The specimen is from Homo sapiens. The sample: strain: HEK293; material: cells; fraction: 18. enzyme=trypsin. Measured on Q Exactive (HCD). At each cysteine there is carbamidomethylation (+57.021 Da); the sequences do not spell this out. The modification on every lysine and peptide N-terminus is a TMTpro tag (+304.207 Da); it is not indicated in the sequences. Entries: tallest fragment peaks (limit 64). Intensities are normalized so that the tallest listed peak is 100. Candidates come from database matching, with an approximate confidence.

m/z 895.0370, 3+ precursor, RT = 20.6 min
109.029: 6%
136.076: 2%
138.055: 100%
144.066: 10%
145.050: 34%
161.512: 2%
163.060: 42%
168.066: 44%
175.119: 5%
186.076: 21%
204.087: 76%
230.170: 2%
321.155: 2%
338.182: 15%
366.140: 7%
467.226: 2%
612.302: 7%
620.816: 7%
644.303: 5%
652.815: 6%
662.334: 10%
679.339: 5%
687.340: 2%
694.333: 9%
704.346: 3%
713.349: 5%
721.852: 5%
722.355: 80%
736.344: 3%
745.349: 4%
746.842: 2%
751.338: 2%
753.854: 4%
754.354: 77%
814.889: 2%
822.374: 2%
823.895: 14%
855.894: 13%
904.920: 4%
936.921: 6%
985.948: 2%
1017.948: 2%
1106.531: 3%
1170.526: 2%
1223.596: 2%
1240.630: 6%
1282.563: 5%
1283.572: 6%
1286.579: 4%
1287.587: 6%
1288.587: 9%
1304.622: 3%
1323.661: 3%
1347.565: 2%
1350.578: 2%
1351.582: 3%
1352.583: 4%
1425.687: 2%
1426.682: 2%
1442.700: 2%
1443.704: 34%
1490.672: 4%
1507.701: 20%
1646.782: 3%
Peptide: N(HexNAc2Hex6)ASNM(ox)EYR
How sure: 90%
Alternatives: -
Formula: C99[13C]7H172N16[15N]2O59S
Organism: Homo sapiens
Order not shown by the fragments: N1-M5
Peak labels: 175.119 = y1 +R, 338.182 = y2 +Y, 467.226 = y3 +E, 321.155 = y2-NH3, 751.338 = y6-CH4SO, 822.374 = y7-CH4SO, 138.055 = HexNAc fragment, 144.066 = HexNAc fragment, 168.066 = HexNAc-2H2O, 186.076 = HexNAc-H2O, 204.087 = HexNAc, 366.140 = HexHexNAc, 652.815 = Y0++, 754.354 = Y1++, 855.894 = Y2++, 936.921 = Y3++, 1017.948 = Y4++, 1304.622 = Y0, 1507.701 = Y1, 136.076 = imm Y